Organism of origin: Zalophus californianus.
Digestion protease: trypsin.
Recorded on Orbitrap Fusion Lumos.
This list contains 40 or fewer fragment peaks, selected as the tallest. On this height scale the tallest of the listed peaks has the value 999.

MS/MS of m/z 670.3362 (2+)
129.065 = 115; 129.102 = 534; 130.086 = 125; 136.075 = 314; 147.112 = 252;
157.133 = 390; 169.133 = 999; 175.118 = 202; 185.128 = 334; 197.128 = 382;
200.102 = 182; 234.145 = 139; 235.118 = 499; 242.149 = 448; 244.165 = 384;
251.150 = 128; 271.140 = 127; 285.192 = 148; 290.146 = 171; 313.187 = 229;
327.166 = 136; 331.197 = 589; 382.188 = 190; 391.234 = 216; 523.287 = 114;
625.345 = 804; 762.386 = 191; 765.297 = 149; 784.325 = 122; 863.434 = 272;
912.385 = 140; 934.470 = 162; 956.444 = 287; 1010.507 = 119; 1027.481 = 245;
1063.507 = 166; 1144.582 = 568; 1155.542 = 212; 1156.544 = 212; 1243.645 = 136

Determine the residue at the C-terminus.
K, lysine.

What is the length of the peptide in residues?
A total of 13 residues.

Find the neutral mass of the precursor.
1338.658 Da, which is the difference m/z − 1.00728 multiplied by 2.

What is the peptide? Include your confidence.
LAGAASEDPHFPK 99%

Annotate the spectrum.
129.102,y1-H2O
130.086,y1-NH3
147.112,y1
157.133,a2
185.128,b2
200.102,int(AGA)
242.149,b3
244.165,y2
271.140,int(AGAA)
285.192,a4
313.187,b4
382.188,int(PHF)
391.234,y3
625.345,y5
956.444,y8
1027.481,y9
1155.542,y11
1156.544,y11 isotope

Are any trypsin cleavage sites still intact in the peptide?
No missed sites.

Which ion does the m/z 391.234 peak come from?
m/z 391.234: y3, the last 3 residues (FPK), charge 1+.

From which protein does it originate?
Sulfhydryl oxidase (QSOX1, A0A6J2ES96), residues 487 to 499.

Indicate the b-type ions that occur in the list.
b2, b3 and b4.